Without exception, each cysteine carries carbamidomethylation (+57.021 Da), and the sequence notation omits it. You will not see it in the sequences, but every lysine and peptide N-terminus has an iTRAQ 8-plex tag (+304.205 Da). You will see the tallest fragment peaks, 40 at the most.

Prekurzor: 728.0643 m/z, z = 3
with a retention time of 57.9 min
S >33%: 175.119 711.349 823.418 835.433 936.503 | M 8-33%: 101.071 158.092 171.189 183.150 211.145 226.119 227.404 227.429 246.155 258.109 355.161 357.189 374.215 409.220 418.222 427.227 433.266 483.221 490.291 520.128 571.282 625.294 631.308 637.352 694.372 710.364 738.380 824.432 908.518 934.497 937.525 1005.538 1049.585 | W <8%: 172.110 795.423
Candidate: QGFGELLQAVPLTDSFR
P(correct): 0.99
Not ruled out: none
Modified residues: only the fixed ones; Monoisotopic mass: 2181.1737 Da; Explained intensity: 65%; Observed mass: 2181.171 Da; Order not fixed by the main ion series: T13-D14, S15-F16
Assignments:
mz,ion
101.07,imm Q
158.09,y1-NH3
175.12,y1
183.15,int PL-CO
211.15,int PL
409.22,y3
418.22,y7^2+
433.27,b1
490.29,b2
625.29,y5
637.35,b3
694.37,b4
738.38,y6
795.42,a5
823.42,b5
835.43,y7
908.52,a6
934.50,y8
936.50,b6
1005.54,y9
1049.59,b7

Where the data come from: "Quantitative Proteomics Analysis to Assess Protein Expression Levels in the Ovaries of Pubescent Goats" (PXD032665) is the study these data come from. In terms of species, the sample is from Capra hircus. Recorded for this sample: strain: Anhui white goat; material: ovary; itraq mix: prepubertal and pubertal ovaries. The sample was digested using trypsin. The mass spectrometer used for acquisition was Q Exactive HF.